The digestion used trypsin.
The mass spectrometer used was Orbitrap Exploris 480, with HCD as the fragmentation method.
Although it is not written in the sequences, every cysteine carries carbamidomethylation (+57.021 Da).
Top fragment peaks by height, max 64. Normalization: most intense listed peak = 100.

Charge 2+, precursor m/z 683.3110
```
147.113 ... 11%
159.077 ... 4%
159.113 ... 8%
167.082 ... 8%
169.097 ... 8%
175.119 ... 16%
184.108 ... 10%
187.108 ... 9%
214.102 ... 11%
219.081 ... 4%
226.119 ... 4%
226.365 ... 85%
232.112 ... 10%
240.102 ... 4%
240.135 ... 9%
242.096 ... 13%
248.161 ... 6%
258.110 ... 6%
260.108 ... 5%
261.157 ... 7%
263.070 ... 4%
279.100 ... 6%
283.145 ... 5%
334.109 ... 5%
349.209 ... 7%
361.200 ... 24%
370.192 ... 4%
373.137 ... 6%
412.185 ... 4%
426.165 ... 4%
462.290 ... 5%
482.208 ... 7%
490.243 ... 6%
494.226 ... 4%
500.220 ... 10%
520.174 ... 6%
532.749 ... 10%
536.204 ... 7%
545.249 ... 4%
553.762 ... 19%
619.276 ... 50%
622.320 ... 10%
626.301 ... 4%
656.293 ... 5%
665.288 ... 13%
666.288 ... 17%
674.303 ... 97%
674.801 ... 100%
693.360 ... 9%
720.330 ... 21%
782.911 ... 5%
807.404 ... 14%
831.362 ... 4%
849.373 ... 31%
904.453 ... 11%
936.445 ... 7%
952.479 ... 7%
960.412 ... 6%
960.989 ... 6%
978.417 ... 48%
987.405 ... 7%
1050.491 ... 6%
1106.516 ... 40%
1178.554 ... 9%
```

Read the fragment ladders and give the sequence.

Precursor at m/z 683.3110 and 2+, hence neutral mass 1364.607 Da.

y series (read from the C-terminus; start 19.018, water plus a proton):
y1 175.119: +156.101 = R
y2 361.200: +186.081 = W
y3 490.243: +129.043 = E
y4 619.276: +129.033 = E
y5 720.330: +101.054 = T
y6 849.373: +129.043 = E
y7 978.417: +129.044 = E
y8 1106.516: +128.099 = K
Final y -> MH+: 259.10 = a gap that may be C(+57.02) + V, or M + Q (this step gives no order)

These steps get as far as (259.10 Da)KEETEEWR, leaving the gaps open.

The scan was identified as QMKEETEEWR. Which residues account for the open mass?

QM accounts for the 259.10 gap (calc. 259.099).
Calculated mass 1364.603 Da; observed 1364.607 Da.

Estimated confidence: 99%
Fragment annotation: 175.119 [y1]; 232.112 [a2]; 242.096 [b2-18]; 260.108 [b2]; 361.200 [y2]; 370.192 [b3-18]; 490.243 [y3]; 500.220 [b4-17]; 545.249 [y8-17^2+]; 553.762 [y8^2+]; 619.276 [y4]; 674.303 [prec-18^2+]; 674.801 [prec-17^2+]; 720.330 [y5]; 831.362 [y6-18]; 849.373 [y6]; 960.412 [y7-18]; 978.417 [y7]; 987.405 [b8-18]; 1106.516 [y8]